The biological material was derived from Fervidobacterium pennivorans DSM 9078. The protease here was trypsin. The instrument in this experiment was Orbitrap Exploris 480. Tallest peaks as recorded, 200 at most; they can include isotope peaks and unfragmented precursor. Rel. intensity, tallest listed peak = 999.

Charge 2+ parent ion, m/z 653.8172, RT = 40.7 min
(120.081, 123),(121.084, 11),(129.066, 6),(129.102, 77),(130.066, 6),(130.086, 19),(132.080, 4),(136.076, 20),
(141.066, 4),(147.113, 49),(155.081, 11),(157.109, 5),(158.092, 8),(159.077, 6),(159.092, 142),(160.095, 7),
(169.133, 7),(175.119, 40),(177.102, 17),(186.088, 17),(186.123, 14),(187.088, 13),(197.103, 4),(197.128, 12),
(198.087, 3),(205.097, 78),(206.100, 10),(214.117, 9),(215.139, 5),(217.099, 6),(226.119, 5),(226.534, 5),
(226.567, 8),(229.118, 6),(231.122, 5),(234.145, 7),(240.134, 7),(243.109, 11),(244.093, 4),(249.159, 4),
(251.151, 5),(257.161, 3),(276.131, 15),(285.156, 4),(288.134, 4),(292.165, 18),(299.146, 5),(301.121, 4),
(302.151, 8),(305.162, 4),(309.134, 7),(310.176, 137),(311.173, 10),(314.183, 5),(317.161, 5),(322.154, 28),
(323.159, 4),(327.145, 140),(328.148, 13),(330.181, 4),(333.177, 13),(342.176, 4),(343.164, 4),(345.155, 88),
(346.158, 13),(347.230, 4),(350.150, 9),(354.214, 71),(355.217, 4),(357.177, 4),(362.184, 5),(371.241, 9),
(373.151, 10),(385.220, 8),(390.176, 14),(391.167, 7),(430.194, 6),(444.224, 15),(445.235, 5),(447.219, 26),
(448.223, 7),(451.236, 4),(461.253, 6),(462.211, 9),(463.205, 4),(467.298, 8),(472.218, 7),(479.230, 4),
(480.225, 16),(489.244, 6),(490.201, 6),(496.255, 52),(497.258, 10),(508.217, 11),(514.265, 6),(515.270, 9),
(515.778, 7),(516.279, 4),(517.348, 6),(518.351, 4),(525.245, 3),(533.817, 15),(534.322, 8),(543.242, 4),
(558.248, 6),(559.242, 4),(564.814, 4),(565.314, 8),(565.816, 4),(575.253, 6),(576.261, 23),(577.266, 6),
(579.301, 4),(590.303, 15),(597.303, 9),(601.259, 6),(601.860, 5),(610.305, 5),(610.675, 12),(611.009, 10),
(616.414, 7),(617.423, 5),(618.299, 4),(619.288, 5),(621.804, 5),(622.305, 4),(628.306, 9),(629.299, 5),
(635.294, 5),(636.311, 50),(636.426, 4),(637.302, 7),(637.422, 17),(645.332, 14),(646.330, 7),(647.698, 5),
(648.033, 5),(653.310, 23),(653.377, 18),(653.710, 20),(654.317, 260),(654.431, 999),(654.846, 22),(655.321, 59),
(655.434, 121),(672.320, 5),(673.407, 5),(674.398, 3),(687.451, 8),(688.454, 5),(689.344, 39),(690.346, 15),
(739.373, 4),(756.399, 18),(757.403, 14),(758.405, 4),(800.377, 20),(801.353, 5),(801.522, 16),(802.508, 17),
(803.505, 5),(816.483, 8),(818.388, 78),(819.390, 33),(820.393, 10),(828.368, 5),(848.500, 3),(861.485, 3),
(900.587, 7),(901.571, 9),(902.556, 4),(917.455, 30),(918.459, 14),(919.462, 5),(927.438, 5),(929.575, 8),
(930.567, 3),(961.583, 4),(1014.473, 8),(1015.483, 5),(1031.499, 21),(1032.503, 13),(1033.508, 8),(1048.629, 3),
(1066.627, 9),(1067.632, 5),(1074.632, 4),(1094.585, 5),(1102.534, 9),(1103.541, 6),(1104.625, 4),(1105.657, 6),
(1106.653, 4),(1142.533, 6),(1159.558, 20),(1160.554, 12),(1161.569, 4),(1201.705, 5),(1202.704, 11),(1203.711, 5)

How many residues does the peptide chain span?
Number of residues: 12.

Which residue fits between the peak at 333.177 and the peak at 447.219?
Subtraction gives 114.042, which matches the residue mass of asparagine (N) (114.043).

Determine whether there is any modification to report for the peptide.
No reportable modification.

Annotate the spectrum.
147.113: y1
333.177: y3
447.219: y4
576.261: y5
689.344: y6
818.388: y7
917.455: y8
1031.499: y9
1102.534: y10
1159.558: y11
205.097: b2
276.131: b3
390.176: b4
489.244: b5
129.102: y1-H2O
130.086: y1-NH3
430.194: y4-NH3
558.248: y5-H2O
672.320: y6-NH3
800.377: y7-H2O
801.353: y7-NH3
1014.473: y9-NH3
1142.533: y11-NH3
187.088: b2-H2O
373.151: b4-NH3
472.218: b5-NH3
601.259: b6-NH3
177.102: a2
362.184: a4
461.253: a5
243.109: int. GAN
285.156: int. ANV
342.176: int. GANV
357.177: int. LEN
120.081: imm. F
121.084: imm. F isotope
206.100: b2 isotope
448.223: y4 isotope
577.266: y5 isotope
690.346: y6 isotope
819.390: y7 isotope
820.393: y7 2nd isotope
918.459: y8 isotope
919.462: y8 2nd isotope
1015.483: y9-NH3 isotope
1032.503: y9 isotope
1033.508: y9 2nd isotope
1103.541: y10 isotope
1160.554: y11 isotope

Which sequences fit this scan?
#1 FGANVELENGEK | confident

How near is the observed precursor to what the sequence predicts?
Expected m/z 653.8173; deviation -0.2 ppm.

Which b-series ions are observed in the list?
b2, b3, b4 and b5.

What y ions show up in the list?
y1, y3, y4, y5, y6, y7, y8, y9, y10 and y11.